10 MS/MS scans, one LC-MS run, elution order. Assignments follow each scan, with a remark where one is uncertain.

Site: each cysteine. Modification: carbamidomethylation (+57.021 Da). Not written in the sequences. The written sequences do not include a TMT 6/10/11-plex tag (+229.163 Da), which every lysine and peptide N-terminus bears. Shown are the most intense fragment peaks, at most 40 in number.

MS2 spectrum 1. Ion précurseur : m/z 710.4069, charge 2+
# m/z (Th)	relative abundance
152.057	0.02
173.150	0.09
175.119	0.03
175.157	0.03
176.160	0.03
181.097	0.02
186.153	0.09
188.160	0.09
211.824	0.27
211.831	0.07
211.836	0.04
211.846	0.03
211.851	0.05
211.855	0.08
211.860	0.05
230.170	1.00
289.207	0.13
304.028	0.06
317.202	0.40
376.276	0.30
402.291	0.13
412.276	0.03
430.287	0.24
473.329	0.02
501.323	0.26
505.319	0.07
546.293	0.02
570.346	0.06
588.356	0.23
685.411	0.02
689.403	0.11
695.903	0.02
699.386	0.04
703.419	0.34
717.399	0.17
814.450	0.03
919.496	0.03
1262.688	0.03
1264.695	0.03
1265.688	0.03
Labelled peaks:
376.28 y1 +K
505.32 y2 +E
703.42 y4 +PT
919.50 y6 +SE
317.20 b1 +S
430.29 b2 +I
501.32 b3 +A
588.36 b4 +S
717.40 b5 +E
814.45 b6 +P
685.41 y4-H2O
412.28 b2-H2O
570.35 b4-H2O
699.39 b5-H2O
289.21 a1
402.29 a2
473.33 a3
689.40 a5
230.17 whole tag
Peptide matches:
1) SIASEPTEK (prob. 99%)
Calculated monoisotopic mass: 1418.8023 Da
Taxon: Mus musculus

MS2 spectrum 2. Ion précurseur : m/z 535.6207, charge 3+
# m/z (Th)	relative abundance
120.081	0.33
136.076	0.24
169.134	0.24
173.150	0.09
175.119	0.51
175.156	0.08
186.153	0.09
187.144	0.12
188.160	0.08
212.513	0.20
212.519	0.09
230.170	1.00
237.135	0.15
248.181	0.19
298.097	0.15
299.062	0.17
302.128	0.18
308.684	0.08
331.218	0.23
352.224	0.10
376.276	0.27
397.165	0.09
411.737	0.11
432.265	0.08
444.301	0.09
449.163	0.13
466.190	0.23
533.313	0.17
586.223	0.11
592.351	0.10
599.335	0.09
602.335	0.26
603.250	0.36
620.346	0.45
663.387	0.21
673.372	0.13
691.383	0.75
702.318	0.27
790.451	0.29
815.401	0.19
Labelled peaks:
175.12 y1 +R
466.19 y3 +CM
603.25 y4 +H
302.13 y4 2+
702.32 y5 +V
815.40 y6 +I
331.22 b1 +T
432.27 b2 +T
533.31 b3 +T
620.35 b4 +S
691.38 b5 +A
790.45 b6 +V
449.16 y3-NH3
586.22 y4-NH3
602.34 b4-H2O
673.37 b5-H2O
592.35 a4
663.39 a5
237.14 internal-VH
298.10 internal-HC
397.17 internal-VHC
230.17 whole tag
Peptide matches:
1) TTTSAVIVHCMR (prob. 99%)
Calculated monoisotopic mass: 1603.8377 Da
Taxon: Mus musculus

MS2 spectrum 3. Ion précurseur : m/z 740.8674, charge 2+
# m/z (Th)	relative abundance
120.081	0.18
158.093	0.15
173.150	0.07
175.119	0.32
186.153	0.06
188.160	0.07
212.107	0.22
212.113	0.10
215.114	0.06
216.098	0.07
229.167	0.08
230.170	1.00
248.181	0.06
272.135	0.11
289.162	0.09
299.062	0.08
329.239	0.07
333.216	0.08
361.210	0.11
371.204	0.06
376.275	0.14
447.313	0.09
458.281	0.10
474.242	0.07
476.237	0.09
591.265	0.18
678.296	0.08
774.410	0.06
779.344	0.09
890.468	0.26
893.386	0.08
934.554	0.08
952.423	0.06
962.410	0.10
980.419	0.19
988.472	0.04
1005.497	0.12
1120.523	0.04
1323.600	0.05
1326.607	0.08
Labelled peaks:
175.12 y1 +R
289.16 y3 +GG
890.47 y9
1005.50 y10 +D
1120.52 y11 +D
361.21 b1 +M
476.24 b2 +D
591.27 b3 +D
678.30 b4 +S
779.34 b5 +T
893.39 b6 +N
980.42 b7 +S
158.09 y1-NH3
215.11 y2-NH3
272.14 y3-NH3
371.20 y4-NH3
988.47 y10-NH3
962.41 b7-H2O
333.22 a1
952.42 a7
216.10 internal-TN
230.17 whole tag
Peptide matches:
1) MDDSTNSLVGGR (prob. 99%)
Calculated monoisotopic mass: 1479.7190 Da
Taxon: Mus musculus

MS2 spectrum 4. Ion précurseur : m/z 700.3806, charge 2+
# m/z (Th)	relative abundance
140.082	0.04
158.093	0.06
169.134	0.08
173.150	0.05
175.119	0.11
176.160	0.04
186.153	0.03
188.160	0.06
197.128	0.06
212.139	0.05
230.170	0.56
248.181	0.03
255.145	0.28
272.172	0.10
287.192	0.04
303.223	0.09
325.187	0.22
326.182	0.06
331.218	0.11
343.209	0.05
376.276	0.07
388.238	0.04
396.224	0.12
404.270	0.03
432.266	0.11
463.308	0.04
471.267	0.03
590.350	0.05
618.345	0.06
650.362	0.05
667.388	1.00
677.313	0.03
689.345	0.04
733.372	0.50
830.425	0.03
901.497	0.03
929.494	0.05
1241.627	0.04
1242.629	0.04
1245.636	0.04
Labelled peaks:
175.12 y1 +R
272.17 y2 +P
343.21 y3 +A
471.27 y4 +Q
667.39 y6 +PV
331.22 b1 +T
432.27 b2 +T
618.35 b3 +W
733.37 b4 +D
830.43 b5 +P
929.49 b6 +V
158.09 y1-NH3
255.15 y2-NH3
326.18 y3-NH3
650.36 y6-NH3
303.22 a1
404.27 a2
590.35 a3
901.50 a6
169.13 internal-PV-CO
197.13 internal-PV
325.19 internal-PVQ
396.22 internal-PVQA
230.17 whole tag
Peptide matches:
1) TTWDPVQAPR (prob. 99%)
Calculated monoisotopic mass: 1398.7459 Da
Taxon: Mus musculus

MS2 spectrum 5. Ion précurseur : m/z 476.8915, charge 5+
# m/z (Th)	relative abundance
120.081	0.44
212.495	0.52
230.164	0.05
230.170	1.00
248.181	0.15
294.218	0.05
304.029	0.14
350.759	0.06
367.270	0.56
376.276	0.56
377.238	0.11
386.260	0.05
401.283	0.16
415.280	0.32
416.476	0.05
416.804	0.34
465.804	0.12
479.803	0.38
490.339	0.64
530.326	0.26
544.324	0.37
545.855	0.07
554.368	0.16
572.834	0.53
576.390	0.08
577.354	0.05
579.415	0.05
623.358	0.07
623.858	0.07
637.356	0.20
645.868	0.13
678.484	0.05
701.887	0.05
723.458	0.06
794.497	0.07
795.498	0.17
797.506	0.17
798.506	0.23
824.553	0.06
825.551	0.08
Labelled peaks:
376.28 y1 +K
367.27 y2 2+ +K
416.80 y3 2+ +V
490.34 y4 2+ +F
554.37 y5 2+ +Q
294.22 b1 2+ +K
350.76 b2 2+ +L
415.28 b3 2+ +E
479.80 b4 2+ +E
544.32 b5 2+ +E
572.83 b6 2+ +G
637.36 b7 2+ +E
545.86 y5-NH3 2+
120.08 immonium F
230.17 whole tag
Peptide matches:
1) KLEEEGEQFVKK (prob. 99%)
Calculated monoisotopic mass: 2379.4185 Da
Taxon: Mus musculus

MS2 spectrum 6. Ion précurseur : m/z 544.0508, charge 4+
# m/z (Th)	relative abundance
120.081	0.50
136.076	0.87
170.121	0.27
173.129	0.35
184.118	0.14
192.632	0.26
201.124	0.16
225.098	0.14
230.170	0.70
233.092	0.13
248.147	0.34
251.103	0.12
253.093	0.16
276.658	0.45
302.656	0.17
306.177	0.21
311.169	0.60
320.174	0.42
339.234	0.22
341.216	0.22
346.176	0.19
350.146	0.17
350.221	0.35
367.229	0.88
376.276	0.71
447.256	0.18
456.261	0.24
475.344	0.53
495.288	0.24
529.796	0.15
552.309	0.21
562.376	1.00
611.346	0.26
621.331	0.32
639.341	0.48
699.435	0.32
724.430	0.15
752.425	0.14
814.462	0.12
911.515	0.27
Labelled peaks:
376.28 y1 +K
475.34 y2 +V
562.38 y3 +S
699.44 y4 +H
350.22 y4 2+
814.46 y5 +D
911.52 y6 +P
456.26 y6 2+
529.80 y7 2+ +F
367.23 b1 +H
184.12 b1 2+
495.29 b2 +Q
248.15 b2 2+
552.31 b3 +G
276.66 b3 2+
639.34 b4 +S
320.17 b4 2+
752.43 b5 +L
341.22 y4-H2O 2+
447.26 y6-H2O 2+
621.33 b4-H2O
311.17 b4-H2O 2+
339.23 a1
611.35 a4
724.43 a5
173.13 internal-SL-CO
201.12 internal-SL
225.10 internal-HS
233.09 internal-YS-H2O
251.10 internal-YS
253.09 internal-DH
350.15 internal-PDH
120.08 immonium F
136.08 immonium Y
230.17 whole tag
Peptide matches:
1) HQGSLYSLFPDHSVK (prob. 99%)
Calculated monoisotopic mass: 2172.1733 Da
Taxon: Mus musculus

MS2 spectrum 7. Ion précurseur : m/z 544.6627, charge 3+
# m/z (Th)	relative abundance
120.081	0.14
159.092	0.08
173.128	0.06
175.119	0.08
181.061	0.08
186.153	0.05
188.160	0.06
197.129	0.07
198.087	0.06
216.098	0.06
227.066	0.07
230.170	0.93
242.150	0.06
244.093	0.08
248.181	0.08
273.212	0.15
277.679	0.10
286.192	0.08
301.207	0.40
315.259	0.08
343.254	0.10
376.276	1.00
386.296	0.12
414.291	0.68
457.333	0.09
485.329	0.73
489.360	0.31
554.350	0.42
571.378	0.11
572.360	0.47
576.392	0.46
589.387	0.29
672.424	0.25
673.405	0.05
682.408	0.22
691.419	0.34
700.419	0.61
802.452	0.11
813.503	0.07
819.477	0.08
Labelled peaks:
376.28 y1 +K
489.36 y2 +L
576.39 y3 +S
691.42 y4 +D
819.48 y5 +Q
301.21 b1 +A
414.29 b2 +L
485.33 b3 +A
572.36 b4 +S
700.42 b5 +Q
813.50 b6 +L
673.41 y4-H2O
802.45 y5-NH3
554.35 b4-H2O
682.41 b5-H2O
273.21 a1
386.30 a2
457.33 a3
672.42 a5
198.09 internal-SQ-H2O
216.10 internal-SQ
242.15 internal-QL
244.09 internal-QD
230.17 whole tag
Peptide matches:
1) ALASQLQDSLK (prob. 99%)
Calculated monoisotopic mass: 1630.9660 Da
Taxon: Mus musculus

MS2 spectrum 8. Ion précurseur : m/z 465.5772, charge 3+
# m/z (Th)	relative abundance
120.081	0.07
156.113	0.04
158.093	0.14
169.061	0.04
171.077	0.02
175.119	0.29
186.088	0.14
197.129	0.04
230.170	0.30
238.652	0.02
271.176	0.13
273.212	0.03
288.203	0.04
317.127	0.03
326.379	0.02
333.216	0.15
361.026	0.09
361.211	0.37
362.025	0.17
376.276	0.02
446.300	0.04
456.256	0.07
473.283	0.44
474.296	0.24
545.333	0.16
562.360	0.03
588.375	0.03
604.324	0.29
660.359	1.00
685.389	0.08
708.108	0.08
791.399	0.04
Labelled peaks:
175.12 y1 +R
288.20 y2 +L
473.28 y4 +GQ
604.32 y5 +M
361.21 b1 +M
474.30 b2 +L
545.33 b3 +A
660.36 b4 +D
791.40 b5 +M
158.09 y1-NH3
271.18 y2-NH3
456.26 y4-NH3
333.22 a1
446.30 a2
186.09 internal-GQ
317.13 internal-MGQ
230.17 whole tag
Peptide matches:
1) MLADMMGQLR (prob. 99%)
Calculated monoisotopic mass: 1393.7083 Da
Taxon: Mus musculus

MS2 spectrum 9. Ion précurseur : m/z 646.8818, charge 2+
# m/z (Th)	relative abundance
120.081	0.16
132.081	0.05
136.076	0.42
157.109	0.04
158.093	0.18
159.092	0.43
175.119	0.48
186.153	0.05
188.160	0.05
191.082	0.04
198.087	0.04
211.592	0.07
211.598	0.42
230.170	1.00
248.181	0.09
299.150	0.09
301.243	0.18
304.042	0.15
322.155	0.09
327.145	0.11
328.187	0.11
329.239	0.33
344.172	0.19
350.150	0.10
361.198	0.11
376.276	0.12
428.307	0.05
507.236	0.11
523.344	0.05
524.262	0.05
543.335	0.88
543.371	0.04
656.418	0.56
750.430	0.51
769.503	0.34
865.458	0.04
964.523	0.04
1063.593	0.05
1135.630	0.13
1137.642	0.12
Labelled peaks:
175.12 y1 +R
361.20 y2 +W
524.26 y3 +Y
750.43 y5 +LL
865.46 y6 +D
964.52 y7 +V
329.24 b1 +V
428.31 b2 +V
543.34 b3 +D
656.42 b4 +L
769.50 b5 +L
157.11 y1-H2O
158.09 y1-NH3
344.17 y2-NH3
507.24 y3-NH3
301.24 a1
322.16 internal-YW-CO
328.19 internal-VDL
350.15 internal-YW
136.08 immonium Y
159.09 immonium W
230.17 whole tag
Peptide matches:
1) VVDLLYWR (prob. 99%)
Calculated monoisotopic mass: 1291.7491 Da
Taxon: Mus musculus

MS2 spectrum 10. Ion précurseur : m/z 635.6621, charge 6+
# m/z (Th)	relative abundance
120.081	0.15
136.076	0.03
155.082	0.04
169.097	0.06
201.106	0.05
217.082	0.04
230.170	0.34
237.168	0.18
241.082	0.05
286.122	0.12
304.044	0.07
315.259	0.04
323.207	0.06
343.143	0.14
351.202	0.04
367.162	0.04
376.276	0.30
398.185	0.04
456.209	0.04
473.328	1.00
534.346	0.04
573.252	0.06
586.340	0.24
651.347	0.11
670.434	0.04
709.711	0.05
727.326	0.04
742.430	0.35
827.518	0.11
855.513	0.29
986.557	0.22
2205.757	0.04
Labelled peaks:
376.28 y1 +K
473.33 y2 +P
237.17 y2 2+
586.34 b3 +IQD
742.43 b5 +VG
855.51 b6 +L
986.56 b7 +M
315.26 a1
827.52 a6
155.08 internal-PG
169.10 internal-AP
217.08 internal-SE
286.12 internal-PMG
343.14 internal-PMGG
351.20 internal-VPGP
456.21 internal-PASEA
573.25 internal-PMGGMV
230.17 whole tag
Peptide matches:
1) IQDVGLMPMGGMVPGPVSAAAPASEAAEEEDVPK (prob. 60%)

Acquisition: This sample is of Mus musculus origin. Sample conditions: material: liver. The proteins had been digested by trypsin. Acquired on Q Exactive HF.